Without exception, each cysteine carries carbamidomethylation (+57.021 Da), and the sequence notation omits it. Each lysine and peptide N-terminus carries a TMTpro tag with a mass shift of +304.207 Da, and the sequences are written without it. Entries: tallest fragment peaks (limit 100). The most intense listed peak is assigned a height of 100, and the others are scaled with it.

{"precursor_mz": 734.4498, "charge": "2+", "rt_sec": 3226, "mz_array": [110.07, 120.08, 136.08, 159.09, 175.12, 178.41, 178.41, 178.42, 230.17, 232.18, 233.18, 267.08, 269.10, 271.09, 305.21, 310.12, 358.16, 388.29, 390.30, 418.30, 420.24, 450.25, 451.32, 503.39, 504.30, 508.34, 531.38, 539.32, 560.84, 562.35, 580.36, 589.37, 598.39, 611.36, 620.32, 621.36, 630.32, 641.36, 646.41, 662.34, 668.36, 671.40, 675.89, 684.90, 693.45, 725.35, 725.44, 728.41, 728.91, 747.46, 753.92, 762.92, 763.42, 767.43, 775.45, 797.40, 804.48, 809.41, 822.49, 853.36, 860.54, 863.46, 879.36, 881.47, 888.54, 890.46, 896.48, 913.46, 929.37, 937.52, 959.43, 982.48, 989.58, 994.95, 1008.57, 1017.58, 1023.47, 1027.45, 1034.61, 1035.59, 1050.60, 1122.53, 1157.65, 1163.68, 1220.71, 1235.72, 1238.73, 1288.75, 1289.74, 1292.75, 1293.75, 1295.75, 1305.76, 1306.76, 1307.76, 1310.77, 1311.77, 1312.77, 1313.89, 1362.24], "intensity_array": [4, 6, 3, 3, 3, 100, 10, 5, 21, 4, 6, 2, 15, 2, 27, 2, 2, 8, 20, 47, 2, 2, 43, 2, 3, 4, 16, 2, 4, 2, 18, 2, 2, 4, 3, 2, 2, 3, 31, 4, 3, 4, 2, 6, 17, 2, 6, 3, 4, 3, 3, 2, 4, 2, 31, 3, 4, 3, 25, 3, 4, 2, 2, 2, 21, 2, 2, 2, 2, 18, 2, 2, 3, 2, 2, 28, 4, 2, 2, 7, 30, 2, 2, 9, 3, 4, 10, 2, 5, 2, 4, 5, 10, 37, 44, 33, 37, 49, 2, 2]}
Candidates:
- LLDEIEK	leaning
- LLDELEK	doubtful
The I/L forms fit the peaks equally well.
Peak annotations (top candidate): 305.21: whole tag; 358.16: internal-LDE; 390.30: a1; 418.30: b1; 451.32: y1; 503.39: a2; 531.38: b2; 562.35: y2-H2O; 580.36: y2; 646.41: b3; 693.45: y3; 725.44: precursor-H2O++; 747.46: a4; 775.45: b4; 804.48: y4-H2O; 822.49: y4; 860.54: a5; 888.54: b5; 937.52: y5; 989.58: a6; 1017.58: b6; 1050.60: y6

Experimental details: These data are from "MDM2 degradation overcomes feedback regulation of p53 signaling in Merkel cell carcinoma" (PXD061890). Sample: Homo sapiens. Digested with trypsin. Instrument used: Orbitrap Fusion Lumos. Fragmentation used: HCD.